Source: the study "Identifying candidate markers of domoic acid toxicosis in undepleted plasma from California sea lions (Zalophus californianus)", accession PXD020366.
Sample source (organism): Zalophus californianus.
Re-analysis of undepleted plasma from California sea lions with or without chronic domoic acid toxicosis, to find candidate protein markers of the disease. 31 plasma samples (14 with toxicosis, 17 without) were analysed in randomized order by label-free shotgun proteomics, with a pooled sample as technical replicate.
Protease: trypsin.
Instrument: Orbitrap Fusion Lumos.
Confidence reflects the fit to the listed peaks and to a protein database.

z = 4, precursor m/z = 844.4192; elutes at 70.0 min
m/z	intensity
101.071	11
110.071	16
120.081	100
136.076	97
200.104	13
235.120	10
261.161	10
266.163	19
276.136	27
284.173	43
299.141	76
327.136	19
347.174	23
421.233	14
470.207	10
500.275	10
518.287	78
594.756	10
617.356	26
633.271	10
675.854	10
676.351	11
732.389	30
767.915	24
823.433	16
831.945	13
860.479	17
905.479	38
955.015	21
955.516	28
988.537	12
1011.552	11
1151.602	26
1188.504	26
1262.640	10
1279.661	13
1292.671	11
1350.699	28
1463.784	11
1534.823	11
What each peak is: 101.071 [imm(Q)]; 110.071 [imm(H)]; 120.081 [imm(F)]; 136.076 [imm(Y)]; 200.104 [int. QA]; 235.120 [int. PH]; 261.161 [int. FL]; 266.163 [y2-18]; 276.136 [int. FQ]; 284.173 [y2]; 299.141 [a2]; 327.136 [b2]; 347.174 [int. FQA]; 421.233 [y3]; 500.275 [y4-18]; 518.287 [y4]; 617.356 [y5]; 675.854 [y11^2]; 676.351 [y11^2 M+1]; 732.389 [y6]; 767.915 [y13^2]; 823.433 [y14-17^2]; 831.945 [y14^2]; 860.479 [y7]; 905.479 [y15^2]; 955.015 [y16^2]; 955.516 [y16^2 M+1]; 988.537 [y8]; 1011.552 [y17^2]; 1151.602 [y9]; 1188.504 [b12-18]; 1262.640 [y10-17]; 1279.661 [y10]; 1350.699 [y11]; 1463.784 [y12]; 1534.823 [y13]
Suggested sequence: YYGGGYGSTQATFLVFQALAQYQKDVPHHK
Confidence: confident
Explained intensity: 96%
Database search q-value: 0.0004
Source protein: Complement C3 (C3, A0A6J2C6Z1)
Protein positions: 1260-1289
Species: Zalophus californianus
Neutral mass: 3373.648 Da